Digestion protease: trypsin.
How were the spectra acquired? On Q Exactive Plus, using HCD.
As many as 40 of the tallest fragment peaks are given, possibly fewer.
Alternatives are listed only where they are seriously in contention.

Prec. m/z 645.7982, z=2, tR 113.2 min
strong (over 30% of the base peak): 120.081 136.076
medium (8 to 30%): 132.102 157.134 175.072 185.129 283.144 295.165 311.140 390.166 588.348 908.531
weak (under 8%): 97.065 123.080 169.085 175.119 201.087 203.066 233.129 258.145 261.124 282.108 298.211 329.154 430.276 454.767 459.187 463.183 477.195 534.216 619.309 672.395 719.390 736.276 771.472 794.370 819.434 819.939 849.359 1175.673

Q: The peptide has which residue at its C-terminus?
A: L/I, leucine or isoleucine.

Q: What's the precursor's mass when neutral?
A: The calculation (m/z − 1.00728) × 2 returns 1289.582 Da.

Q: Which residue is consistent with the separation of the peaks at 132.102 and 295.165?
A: gap=163.063; residue=tyrosine (Y); residue mass=163.063

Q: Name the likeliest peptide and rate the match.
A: DSPYESGIFYL 0.99

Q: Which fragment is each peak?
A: imm(F) (120.081), y1 (132.102), imm(Y) (136.076), a2 (175.072), b2 (203.066), internal PY-CO (233.129), internal SGI (258.145), internal PY (261.124), b3-H2O (282.108), internal FY-CO (283.144), y2 (295.165), internal FY (311.140), internal PYE (390.166), b4 (463.183), internal SPYE (477.195), internal PYESG (534.216), b7 (736.276), b8 (849.359)

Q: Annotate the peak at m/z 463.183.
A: At m/z 463.183: b4, corresponding to the first 4 residues (DSPY), charge 1+.